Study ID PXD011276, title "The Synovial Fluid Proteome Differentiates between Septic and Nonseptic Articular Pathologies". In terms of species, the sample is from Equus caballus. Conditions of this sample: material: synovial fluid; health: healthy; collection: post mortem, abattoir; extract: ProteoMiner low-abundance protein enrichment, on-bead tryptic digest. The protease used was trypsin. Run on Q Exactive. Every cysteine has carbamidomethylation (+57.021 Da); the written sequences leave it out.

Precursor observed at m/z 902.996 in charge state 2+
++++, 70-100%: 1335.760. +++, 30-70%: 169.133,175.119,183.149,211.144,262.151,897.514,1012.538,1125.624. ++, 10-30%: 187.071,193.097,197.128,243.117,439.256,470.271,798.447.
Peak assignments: 169.133 int. PV-CO, 175.119 y1, 183.149 int. PL-CO, 187.071 b2, 197.128 int. PV, 211.144 int. PL, 439.256 int. PLID, 470.271 y4, 798.447 y7, 897.514 y8, 1012.538 y9, 1125.624 y10, 1335.760 y12
Best match: DASPVPLIDVTNLPTPR 99%
PTMs: none
Calculated monoisotopic mass: 1803.9731 Da
Intensity explained: 84%
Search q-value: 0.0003
Order not fixed by the main ion series: D1-A2, S3-V5, P6-L7, T11-L13, P14-P16